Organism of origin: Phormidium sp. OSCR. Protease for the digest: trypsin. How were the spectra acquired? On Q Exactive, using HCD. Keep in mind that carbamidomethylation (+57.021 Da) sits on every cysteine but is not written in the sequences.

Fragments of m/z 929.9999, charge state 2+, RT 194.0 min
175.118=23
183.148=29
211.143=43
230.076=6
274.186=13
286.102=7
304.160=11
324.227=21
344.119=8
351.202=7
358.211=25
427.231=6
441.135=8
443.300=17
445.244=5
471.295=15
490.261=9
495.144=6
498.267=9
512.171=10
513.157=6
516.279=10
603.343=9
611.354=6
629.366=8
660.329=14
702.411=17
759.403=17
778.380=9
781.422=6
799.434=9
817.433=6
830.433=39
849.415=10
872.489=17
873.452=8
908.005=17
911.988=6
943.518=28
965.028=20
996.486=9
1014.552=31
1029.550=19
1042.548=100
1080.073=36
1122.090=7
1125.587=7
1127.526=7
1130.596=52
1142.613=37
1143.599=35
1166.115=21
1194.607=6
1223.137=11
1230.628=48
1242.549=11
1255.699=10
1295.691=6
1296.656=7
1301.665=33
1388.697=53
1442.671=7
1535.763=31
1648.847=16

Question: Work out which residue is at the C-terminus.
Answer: Arginine (R).

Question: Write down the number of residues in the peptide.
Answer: 17 residues in total.

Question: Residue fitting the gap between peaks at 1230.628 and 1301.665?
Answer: Spacing 71.037 -> alanine (A), residue mass 71.037.

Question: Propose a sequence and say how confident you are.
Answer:
1) LPLFSASTPQDVLSEVR, 0.99

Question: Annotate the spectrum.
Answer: y1+ at 175.12; a2+ at 183.15; b2+ at 211.14; y2+ at 274.19; b3+ at 324.23; internal PLF at 358.21; a4+ at 443.30; internal PLFS at 445.24; b4+ at 471.30; y4+ at 490.26; internal PLFSA at 516.28; y5+ at 603.34; b6-H2O+ at 611.35; b6+ at 629.37; y6+ at 702.41; b8-H2O+ at 799.43; y16++ at 873.45; a10+ at 1014.55; b10+ at 1042.55; y10-H2O+ at 1125.59; y10+ at 1143.60; y11+ at 1230.63; y12+ at 1301.67; y13+ at 1388.70; y14+ at 1535.76; y15+ at 1648.85

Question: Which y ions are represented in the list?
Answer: y1, y2, y4, y5, y6, y10, y11, y12, y13, y14, y15 and y16.

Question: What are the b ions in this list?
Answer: b2, b3, b4, b6 and b10.

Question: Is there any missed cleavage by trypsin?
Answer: No site was missed.